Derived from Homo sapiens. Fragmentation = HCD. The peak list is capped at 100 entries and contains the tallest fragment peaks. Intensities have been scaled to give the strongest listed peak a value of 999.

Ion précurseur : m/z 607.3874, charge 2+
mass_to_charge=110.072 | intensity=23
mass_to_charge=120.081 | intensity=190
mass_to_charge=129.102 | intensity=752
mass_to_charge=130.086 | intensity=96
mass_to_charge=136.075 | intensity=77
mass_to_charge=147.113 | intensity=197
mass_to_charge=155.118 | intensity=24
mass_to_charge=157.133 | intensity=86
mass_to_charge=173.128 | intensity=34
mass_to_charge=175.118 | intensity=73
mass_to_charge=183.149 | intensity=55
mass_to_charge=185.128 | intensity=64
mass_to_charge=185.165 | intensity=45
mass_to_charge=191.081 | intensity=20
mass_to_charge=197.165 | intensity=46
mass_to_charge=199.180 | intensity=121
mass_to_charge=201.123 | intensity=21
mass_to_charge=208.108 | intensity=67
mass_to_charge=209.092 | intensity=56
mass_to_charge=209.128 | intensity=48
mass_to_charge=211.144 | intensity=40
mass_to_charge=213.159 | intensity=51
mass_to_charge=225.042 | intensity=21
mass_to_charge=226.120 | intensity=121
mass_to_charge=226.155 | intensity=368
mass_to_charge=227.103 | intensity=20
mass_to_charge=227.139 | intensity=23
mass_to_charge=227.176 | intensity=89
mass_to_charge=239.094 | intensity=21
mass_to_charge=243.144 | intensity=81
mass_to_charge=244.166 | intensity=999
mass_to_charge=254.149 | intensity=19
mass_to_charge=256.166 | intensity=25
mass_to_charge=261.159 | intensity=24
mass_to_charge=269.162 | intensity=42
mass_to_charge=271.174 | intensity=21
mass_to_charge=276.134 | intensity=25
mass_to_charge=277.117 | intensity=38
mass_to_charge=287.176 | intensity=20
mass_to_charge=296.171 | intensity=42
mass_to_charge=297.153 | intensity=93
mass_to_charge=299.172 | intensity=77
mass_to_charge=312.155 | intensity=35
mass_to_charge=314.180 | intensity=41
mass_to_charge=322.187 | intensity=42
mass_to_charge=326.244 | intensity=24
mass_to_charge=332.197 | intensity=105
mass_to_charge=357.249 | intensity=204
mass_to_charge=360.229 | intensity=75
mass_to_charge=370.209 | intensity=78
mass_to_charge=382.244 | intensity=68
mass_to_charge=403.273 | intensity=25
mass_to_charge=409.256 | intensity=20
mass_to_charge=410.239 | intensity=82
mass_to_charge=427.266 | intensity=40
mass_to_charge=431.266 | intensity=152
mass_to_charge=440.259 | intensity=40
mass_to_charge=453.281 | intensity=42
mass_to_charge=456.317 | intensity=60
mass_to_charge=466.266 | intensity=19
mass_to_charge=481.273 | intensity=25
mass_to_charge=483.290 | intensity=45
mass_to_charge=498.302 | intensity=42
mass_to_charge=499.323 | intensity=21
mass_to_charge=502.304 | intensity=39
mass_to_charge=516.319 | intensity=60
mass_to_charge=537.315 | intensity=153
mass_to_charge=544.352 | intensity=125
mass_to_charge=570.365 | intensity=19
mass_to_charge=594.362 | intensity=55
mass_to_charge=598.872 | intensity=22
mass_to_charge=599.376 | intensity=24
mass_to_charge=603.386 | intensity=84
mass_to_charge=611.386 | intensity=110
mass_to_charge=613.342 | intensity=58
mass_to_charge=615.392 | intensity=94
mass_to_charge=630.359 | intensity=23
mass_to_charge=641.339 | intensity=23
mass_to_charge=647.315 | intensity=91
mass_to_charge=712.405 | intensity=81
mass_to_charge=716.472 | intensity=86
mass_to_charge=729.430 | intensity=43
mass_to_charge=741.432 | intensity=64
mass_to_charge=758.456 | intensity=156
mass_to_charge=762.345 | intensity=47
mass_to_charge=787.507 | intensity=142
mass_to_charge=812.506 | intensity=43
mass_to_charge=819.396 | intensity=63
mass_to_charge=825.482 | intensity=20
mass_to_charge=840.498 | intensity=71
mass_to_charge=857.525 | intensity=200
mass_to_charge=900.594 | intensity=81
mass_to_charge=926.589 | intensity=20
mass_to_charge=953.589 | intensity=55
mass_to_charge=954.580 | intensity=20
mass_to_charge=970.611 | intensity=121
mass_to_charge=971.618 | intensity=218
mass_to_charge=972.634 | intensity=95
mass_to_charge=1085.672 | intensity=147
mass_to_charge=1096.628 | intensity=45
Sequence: KNALALFVLPK
ID confidence: high, 99%
Also possible: none found
Mods: none; Monoisotopic mass: 1212.7594 Da; Precursor error: +0.7 ppm; Protein match: Thyroxine-binding globulin (SERPINA7, P05543); Species: Homo sapiens; Order taken from the database: none
Ions assigned:
- y2, 244.166
- y1-H2O, 129.102
- y2-H2O, 226.155
- y9, 971.618
- y3, 357.249
- b8, 857.525
- y1, 147.113
- Imm-F, 120.081
- b7, 758.456
- internal-ALFV, 431.266
- y10, 1085.672
- y7, 787.507
- b2-NH3, 226.120
- b9, 970.611
- b6, 611.386
- internal-ALF, 332.197
- y1-NH3, 130.086
- b3-NH3, 297.153
- y6, 716.472
- internal-AL-CO, 157.133
- y5, 603.386
- b4-NH3, 410.239
- b2, 243.144
- y8, 900.594
- internal-NALA, 370.209
- internal-NAL, 299.172
- internal-LFV, 360.229
- b8-NH3, 840.498
- internal-AL, 185.128
- b7-NH3, 741.432
- y4, 456.317
- b6-NH3, 594.362
- b9-NH3, 953.589
- internal-LP-CO, 183.149
- internal-VL, 213.159
- internal-VL-CO, 185.165
- b3-H2O, 296.171
- b5, 498.302
- b3, 314.180
- b4, 427.266
- internal-LP, 211.144
- b5-NH3, 481.273
- internal-ALA, 256.166
- internal-LF, 261.159
- p-NH3^2+ iso1, 599.376
- y2-NH3, 227.139
- p-NH3^2+, 598.872
- b4-H2O, 409.256